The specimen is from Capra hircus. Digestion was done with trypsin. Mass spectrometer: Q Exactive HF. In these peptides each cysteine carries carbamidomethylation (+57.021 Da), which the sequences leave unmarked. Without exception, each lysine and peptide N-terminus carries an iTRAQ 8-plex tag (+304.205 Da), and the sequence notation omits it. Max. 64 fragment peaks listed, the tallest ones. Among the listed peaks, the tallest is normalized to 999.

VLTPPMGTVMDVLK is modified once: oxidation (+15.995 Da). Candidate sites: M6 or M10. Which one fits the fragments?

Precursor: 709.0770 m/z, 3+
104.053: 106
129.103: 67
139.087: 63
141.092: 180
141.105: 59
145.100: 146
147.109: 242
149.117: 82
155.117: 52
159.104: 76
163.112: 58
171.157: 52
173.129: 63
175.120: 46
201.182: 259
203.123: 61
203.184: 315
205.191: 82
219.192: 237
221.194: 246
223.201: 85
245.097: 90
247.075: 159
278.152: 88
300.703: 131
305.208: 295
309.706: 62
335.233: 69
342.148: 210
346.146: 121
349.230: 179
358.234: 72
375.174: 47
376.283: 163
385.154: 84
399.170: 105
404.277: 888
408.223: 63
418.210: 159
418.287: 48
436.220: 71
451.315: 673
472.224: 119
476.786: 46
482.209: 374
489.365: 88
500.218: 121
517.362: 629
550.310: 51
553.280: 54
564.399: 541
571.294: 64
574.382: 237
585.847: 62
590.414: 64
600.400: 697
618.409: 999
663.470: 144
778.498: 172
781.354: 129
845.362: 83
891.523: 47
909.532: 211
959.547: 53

The modification must be on M6, not on M10, to fit y(5) at 909.532 and b(6) at 959.547. The modification resides on M6; written in full, VLTPPM[+15.9949]GTVMDVLK.

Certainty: 99%
Fragment matches: 104.053 (Imm-M); 247.075 (internal MD); 305.208 (tag ion); 342.148 (internal PPM[+15.9949]); 376.283 (a(1)); 399.170 (internal PPM[+15.9949]G); 404.277 (b(1)); 451.315 (y(1)); 489.365 (a(2)); 500.218 (internal PPM[+15.9949]GT); 517.362 (b(2)); 564.399 (y(2)); 590.414 (a(3)); 600.400 (b(3)-H2O); 618.409 (b(3)); 663.470 (y(3)); 778.498 (y(4)); 891.523 (y(5)-H2O); 909.532 (y(5)); 959.547 (b(6))